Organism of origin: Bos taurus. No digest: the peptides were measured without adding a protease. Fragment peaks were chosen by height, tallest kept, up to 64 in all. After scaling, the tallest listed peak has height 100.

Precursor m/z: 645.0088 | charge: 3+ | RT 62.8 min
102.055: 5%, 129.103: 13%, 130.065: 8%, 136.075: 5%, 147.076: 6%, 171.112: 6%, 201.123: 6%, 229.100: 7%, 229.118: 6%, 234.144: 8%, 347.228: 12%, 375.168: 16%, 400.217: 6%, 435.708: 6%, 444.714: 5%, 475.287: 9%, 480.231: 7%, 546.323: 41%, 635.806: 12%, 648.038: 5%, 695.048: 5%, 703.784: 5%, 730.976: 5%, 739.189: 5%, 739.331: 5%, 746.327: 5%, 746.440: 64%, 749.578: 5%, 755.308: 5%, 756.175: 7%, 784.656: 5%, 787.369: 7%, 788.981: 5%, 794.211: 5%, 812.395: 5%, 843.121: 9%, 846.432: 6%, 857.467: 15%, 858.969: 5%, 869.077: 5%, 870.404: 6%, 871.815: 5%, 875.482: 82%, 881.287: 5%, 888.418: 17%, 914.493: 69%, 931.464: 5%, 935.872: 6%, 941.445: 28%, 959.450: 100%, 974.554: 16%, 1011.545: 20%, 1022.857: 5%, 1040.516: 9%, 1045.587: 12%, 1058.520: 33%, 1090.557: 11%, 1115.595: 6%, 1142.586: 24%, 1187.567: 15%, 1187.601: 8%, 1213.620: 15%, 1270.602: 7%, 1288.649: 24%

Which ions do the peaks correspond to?
234.144: y2, 347.228: y3, 475.287: y4, 546.323: y5, 746.440: y7, 875.482: y8, 974.554: y9, 1045.587: y10, 787.369: b6, 888.418: b7, 444.714: b7(2+), 959.450: b8, 480.231: b8(2+), 1058.520: b9, 1187.567: b10, 129.103: y1-H2O, 857.467: y8-H2O, 870.404: b7-H2O, 435.708: b7-H2O(2+), 941.445: b8-H2O, 1040.516: b9-H2O, 1270.602: b11-H2O, 635.806: b11-H2O(2+), 102.055: a1, 931.464: a8, 171.112: internal AV, 201.123: internal TV, 229.118: internal DL, 375.168: internal SWT, 400.217: internal TVAQ

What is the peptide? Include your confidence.
- EDLRSWTAVETVAQISK	secure, 99%

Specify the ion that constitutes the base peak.
m/z 959.450 is b8: the first 8 residues (EDLRSWTA), charge 1+.

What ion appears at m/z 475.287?
m/z 475.287 is identified as y4, representing the last 4 residues (QISK), charge 1+.

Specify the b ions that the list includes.
b6, b7, b8, b9 and b10.